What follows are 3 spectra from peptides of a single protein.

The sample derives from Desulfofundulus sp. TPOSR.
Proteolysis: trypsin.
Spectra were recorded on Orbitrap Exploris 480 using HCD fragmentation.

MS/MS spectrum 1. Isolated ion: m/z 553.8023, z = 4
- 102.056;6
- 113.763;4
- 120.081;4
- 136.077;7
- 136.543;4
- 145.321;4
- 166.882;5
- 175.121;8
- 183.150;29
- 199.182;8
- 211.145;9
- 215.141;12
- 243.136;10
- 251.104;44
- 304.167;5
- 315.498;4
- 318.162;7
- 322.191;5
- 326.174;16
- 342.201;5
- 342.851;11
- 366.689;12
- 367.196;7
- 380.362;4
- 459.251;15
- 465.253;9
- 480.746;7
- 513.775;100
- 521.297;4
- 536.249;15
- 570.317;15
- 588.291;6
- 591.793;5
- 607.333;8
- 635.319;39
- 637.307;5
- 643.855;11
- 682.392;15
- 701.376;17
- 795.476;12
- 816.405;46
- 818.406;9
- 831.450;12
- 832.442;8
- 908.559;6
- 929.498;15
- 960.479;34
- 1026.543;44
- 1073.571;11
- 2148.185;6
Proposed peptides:
1. DYTRVPVEILPIDLEHFR, high
Identified fragments: imm. E at 102.056; imm. F at 120.081; imm. Y at 136.077; y1 at 175.121; internal-LP-CO at 183.150; internal-LP at 211.145; internal-EI-CO at 215.141; internal-EI at 243.136; a2 at 251.104; b5++ at 318.162; y2 at 322.191; internal-PVE at 326.174; y8+++ at 342.851; b6++ at 366.689; y3 at 459.251; y7++ at 465.253; b8++ at 480.746; y8++ at 513.775; b4 at 536.249; y9++ at 570.317; y4 at 588.291; b5 at 635.319; y5 at 701.376; y6 at 816.405; b7 at 831.450; y7 at 929.498; b8 at 960.479; y8 at 1026.543; b9 at 1073.571

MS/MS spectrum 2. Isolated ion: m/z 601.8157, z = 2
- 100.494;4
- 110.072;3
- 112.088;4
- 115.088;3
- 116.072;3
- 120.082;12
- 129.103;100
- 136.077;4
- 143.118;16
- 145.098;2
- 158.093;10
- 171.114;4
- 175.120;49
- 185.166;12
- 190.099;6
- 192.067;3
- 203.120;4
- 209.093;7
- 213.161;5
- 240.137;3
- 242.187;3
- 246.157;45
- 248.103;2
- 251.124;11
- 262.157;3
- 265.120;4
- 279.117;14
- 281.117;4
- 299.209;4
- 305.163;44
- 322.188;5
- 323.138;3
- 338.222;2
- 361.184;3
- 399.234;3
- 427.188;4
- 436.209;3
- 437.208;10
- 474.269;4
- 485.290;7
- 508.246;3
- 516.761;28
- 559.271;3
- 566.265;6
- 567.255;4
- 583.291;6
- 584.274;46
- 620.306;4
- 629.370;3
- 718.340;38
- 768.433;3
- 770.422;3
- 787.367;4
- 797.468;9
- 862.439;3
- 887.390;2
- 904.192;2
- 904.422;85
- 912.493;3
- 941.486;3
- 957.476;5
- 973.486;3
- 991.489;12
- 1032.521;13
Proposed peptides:
1. GLKWDEIDAR, high
Identified fragments: imm. R-NH3 at 112.088; a2 at 143.118; y1-NH3 at 158.093; b2 at 171.114; y1 at 175.120; internal-LK at 242.187; y2 at 246.157; b3 at 299.209; y3 at 361.184; y4 at 474.269; b4 at 485.290; y8-NH3++ at 508.246; y8++ at 516.761; b5-NH3 at 583.291; y6 at 718.340; y7-NH3 at 887.390; y7 at 904.422; b8 at 957.476; y8 at 1032.521

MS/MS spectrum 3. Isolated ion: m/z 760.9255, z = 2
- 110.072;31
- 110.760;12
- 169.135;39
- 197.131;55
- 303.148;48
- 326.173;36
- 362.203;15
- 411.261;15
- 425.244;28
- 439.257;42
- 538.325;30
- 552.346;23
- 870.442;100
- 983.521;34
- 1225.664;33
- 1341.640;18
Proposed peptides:
1. VPVEILPIDLEHF, high
Identified fragments: imm. H at 110.072; a2 at 169.135; b2 at 197.131; y2 at 303.148; internal-PVE at 326.173; b4 at 425.244; internal-PVEI at 439.257; b5 at 538.325; internal-PVEIL at 552.346; y7 at 870.442; y8 at 983.521; y10 at 1225.664

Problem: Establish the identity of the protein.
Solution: DUF1638 domain-containing protein (SAMN02745219_01781, A0A1M6GPN2, Desulfofundulus thermosubterraneus).

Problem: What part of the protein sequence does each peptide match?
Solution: GLKWDEIDAR (121-130), DYTRVPVEILPIDLEHFR (159-176), VPVEILPIDLEHF (163-175).

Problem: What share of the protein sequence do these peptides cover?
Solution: 15% coverage, from 28 of 188 residues.